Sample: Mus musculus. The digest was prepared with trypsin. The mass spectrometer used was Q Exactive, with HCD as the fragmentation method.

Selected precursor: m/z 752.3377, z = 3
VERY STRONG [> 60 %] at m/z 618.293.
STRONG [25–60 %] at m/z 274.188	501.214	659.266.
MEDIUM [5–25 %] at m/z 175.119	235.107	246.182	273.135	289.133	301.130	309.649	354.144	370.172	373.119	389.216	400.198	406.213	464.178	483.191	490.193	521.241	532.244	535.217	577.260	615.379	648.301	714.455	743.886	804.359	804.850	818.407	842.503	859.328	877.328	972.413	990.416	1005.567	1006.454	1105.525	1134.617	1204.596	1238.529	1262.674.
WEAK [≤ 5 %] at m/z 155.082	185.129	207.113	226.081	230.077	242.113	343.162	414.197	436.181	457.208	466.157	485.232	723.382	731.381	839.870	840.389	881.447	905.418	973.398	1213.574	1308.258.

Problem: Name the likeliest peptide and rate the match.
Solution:
1) GGDYALAPGSQSSDMSLPDC(+57.02)KV - near certain, 99%

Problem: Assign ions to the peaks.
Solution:
y5: 618.293
internal PDC(+57.02)K: 501.214
internal PDC(+57.02): 373.119
y15^2: 804.359
y3: 406.213
b7: 648.301
y7: 818.407
b5: 464.178
b6: 577.260
y2: 246.182
y5^2: 309.649
internal PGSQ: 370.172
y11: 1238.529
y4: 521.241
b3: 230.077
internal PGS: 242.113
y6: 731.381
internal PGSQS: 457.208
a5: 436.181
y16^2: 839.870

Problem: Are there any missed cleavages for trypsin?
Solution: 1, C-terminal to K21.

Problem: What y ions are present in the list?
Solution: y2, y3, y4, y5, y6, y7, y11, y15 and y16.

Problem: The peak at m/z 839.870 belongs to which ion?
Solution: At m/z 839.870: y16^2, corresponding to the last 16 residues (APGSQSSDMSLPDCKV), charge 2+.